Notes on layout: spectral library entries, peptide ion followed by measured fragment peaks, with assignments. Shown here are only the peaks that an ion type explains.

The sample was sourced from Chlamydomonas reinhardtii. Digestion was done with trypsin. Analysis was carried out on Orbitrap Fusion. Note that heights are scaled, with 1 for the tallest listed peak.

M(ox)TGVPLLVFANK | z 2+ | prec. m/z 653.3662
120.081|0.05 [imm(F)]
211.144|0.05 [int PL]
221.095|0.08 [a2]
249.090|0.57 [b2]
261.156|0.06 [y2]
288.101|0.08 [b3-H2O]
306.112|0.20 [b3]
324.228|0.08 [int PLL]
341.182|0.05 [b4-CH4SO]
377.185|0.45 [a4]
387.170|0.10 [b4-H2O]
405.180|0.17 [b4]
423.296|0.09 [int VPLL]
451.279|0.11 [y8^2+]
479.261|0.23 [y4]
570.364|0.07 [int PLLVF]
578.330|0.09 [y5]
644.360|0.13 [precursor-H2O^2+]
691.413|0.08 [y6]
804.493|0.06 [y7]
901.551|1.00 [y8]
1057.638|0.11 [y10]
1158.684|0.06 [y11]
Assignment confidence: firm

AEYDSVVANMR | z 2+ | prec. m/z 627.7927
136.076|0.63 [imm(Y)]
173.092|0.39 [a2]
175.119|0.34 [y1]
201.086|0.26 [b2]
306.159|0.20 [y2]
420.202|0.34 [y3]
491.241|0.31 [y4]
590.307|1.00 [y5]
776.410|0.80 [y7]
891.434|0.56 [y8]
1054.497|0.51 [y9]
Assignment confidence: firm